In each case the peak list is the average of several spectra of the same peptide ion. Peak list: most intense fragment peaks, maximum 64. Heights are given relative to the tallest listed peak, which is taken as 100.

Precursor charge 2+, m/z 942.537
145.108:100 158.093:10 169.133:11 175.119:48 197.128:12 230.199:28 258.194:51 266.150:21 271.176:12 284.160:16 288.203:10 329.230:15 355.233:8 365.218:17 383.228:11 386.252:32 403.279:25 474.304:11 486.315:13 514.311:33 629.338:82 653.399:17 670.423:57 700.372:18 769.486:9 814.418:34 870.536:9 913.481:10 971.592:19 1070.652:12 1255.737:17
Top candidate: (itraq4)-LAGQDANVTTVPVSVLR
Probability correct: 0.99
Chemical formula: C79[13C]3H142N23[15N]O26; Calculated monoisotopic mass: 1883.0598 Da; Cleavages seen: 14 of 16; Order taken from the database: P12-V13, S14-V15
Peaks accounted for: 145.108 [intact tag], 629.338 [b5], 670.423 [y6], 258.194 [b1], 175.119 [y1], 814.418 [b7], 514.311 [b4], 386.252 [b3], 230.199 [a1], 266.150 [internal PVS-H2O], 971.592 [y9], 700.372 [b6], 653.399 [y6-NH3], 1255.737 [y12], 284.160 [internal PVS], 329.230 [b2], 486.315 [a4], 197.128 [internal VP], 1070.652 [y10], 271.176 [y2-NH3], 474.304 [y4], 383.228 [internal VPVS], 169.133 [internal VP-CO], 913.481 [b8], 288.203 [y2], 158.093 [y1-NH3], 870.536 [y8], 769.486 [y7]

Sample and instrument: Organism: Arabidopsis thaliana. Fragmentation by HCD.